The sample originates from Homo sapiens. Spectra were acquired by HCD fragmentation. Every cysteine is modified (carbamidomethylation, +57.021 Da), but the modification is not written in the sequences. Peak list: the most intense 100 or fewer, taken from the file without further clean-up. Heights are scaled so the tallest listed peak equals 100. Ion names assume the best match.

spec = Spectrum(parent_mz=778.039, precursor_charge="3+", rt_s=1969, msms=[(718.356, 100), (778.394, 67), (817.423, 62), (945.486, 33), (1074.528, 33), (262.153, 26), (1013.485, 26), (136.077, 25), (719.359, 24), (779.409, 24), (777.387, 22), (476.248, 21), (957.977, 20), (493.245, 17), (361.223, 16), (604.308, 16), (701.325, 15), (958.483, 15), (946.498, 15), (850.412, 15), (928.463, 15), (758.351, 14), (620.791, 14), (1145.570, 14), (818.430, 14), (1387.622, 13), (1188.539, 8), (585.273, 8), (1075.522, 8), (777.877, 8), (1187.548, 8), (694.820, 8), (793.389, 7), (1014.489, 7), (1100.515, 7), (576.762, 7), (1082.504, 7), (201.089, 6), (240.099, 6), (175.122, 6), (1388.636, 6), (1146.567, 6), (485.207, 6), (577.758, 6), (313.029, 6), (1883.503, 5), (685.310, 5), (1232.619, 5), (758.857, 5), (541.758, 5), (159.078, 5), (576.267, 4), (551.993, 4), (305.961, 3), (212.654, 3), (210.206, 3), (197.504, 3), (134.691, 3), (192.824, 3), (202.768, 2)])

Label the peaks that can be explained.
175.122 y1 +R, 262.153 y2 +S, 361.223 y3 +V, 476.248 y4 +D, 604.308 y5 +Q, 718.356 y6 +N, 817.423 y7 +V, 945.486 y8 +Q, 1074.528 y9 +E, 1145.570 y10 +A, 1232.619 y11 +S, 793.389 b7, 850.412 b8 +G, 1013.485 b9 +Y, 1100.515 b10 +S, 1187.548 b11 +S, 1387.622 b13 +AE, 758.351 b14^2 +Q, 701.325 y6-NH3, 928.463 y8-NH3, 1082.504 b10-H2O, 541.758 b10-H2O^2, 585.273 b11-H2O^2, 620.791 b12-H2O^2, 685.310 b13-H2O^2, 159.078 internal SA, 201.089 internal AE, 136.077 immonium Y, 719.359 y6 iso1, 758.857 b14^2 iso1, 818.430 y7 iso1, 946.498 y8 iso1, 1014.489 b9 iso1, 1075.522 y9 iso1, 1146.567 y10 iso1, 1388.636 b13 iso1

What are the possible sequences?
- [Acetyl]-LGSRYSSGYSSAEQVNQDVSR [secure]